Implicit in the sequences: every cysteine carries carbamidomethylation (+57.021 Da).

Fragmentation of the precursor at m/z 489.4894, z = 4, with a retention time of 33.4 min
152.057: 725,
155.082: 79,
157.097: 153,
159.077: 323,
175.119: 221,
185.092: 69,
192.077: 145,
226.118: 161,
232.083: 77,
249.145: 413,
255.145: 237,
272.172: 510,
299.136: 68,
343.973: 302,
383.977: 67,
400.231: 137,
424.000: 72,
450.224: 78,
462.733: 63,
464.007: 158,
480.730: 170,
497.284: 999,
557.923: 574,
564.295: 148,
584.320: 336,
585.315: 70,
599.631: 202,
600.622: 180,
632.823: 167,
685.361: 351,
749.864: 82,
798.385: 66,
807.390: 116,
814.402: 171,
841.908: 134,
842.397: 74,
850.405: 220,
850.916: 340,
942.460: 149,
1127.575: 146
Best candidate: TGPSNYAHGKQETSPQPR (0.99)
Mods: none
Precursor error: -0.4 ppm
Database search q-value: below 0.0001
From protein: Sulfite reductase (SPO2633, Q5LQ63)
Protein positions: 86-103
Order taken from the database: T1-G2, S4-N5, Y6-A7, G9-K10
Annotation: 175.119 (y1) | 272.172 (y2) | 400.231 (y3) | 497.284 (y4) | 249.145 (y4++) | 584.320 (y5) | 685.361 (y6) | 814.402 (y7) | 942.460 (y8) | 1127.575 (y10) | 564.295 (y10++) | 632.823 (y11++) | 749.864 (y13++) | 850.405 (y15++) | 599.631 (y16+++) | 159.077 (b2) | 842.397 (b16++) | 255.145 (y2-NH3) | 462.733 (y8-H2O++) | 798.385 (y14-NH3++) | 841.908 (y15-NH3++) | 155.082 (int(GP)) | 157.097 (int(PS-CO)) | 185.092 (int(PS)) | 226.118 (int(PQ)) | 299.136 (int(PSN))

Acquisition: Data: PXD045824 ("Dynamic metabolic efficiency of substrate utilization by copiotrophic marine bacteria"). The study covers Alteromonas macleodii and Ruegeria pomeroyi DSS-3. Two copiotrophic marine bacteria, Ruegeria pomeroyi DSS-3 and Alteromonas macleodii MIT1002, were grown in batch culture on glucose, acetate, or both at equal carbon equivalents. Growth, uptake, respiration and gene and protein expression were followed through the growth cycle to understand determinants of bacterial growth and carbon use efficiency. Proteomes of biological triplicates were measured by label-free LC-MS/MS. Sample details: strain: DSS-3; material: cells; medium: glucose + acetate. Enzymatic digestion was performed using trypsin. The mass spectrometer was Orbitrap Fusion.